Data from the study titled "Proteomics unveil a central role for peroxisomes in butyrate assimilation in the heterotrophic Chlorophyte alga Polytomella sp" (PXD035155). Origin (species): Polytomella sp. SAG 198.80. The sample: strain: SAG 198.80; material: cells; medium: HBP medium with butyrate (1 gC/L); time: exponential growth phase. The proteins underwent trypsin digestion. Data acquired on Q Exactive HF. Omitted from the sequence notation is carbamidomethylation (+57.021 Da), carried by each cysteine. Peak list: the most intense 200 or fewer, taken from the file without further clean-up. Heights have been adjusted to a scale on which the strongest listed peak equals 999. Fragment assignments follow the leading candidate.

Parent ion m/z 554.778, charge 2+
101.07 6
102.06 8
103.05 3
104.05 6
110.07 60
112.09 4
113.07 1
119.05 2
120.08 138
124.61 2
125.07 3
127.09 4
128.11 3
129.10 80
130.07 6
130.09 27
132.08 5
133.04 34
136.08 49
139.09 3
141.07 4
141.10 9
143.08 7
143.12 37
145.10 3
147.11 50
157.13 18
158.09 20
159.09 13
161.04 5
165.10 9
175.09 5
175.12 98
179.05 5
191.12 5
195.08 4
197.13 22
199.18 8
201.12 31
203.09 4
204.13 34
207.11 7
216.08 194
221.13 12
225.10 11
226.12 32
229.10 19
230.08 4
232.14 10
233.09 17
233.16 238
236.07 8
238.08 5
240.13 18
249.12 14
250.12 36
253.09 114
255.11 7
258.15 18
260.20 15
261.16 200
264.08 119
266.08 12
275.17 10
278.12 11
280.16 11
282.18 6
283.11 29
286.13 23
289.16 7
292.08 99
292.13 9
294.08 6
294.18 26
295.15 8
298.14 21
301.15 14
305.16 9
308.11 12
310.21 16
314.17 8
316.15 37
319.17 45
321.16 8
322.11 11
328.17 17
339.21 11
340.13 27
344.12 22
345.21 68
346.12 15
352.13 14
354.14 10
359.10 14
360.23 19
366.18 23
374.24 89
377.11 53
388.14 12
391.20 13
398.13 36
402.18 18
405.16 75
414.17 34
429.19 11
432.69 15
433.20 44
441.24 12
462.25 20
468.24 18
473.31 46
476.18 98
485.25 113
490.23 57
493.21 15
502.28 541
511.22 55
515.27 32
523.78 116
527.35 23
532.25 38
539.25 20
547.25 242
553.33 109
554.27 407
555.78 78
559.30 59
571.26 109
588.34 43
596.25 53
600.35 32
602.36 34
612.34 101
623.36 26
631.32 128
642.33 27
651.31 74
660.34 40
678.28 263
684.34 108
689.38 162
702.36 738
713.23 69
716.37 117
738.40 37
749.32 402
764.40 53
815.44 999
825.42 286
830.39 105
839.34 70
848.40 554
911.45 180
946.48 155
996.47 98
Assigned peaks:
- y1 +K, 147.11
- y2 +G, 204.13
- y3 +D, 319.17
- y4 +N, 433.20
- y5 +G, 490.23
- y6 +G, 547.25
- y7 +M, 678.28
- y8 +A, 749.32
- y9 +V, 848.40
- b2 +FL, 261.16
- b3 +V, 360.23
- y1-H2O, 129.10
- y1-NH3, 130.09
- y3-H2O, 301.15
- y9-H2O, 830.39
- a2, 233.16
- internal GGND, 344.12
- imm. M, 104.05
- imm. F, 120.08
Proposed peptide: FLVAMGGNDGK
Conf.: very high, 99%
PTMs: none
Molecular formula: C48H77N13O15S
Calculated mass: 1107.5383 Da
Matched intensity: 25%
Bond coverage: 9 of 10
Measured neutral mass: 1107.541 Da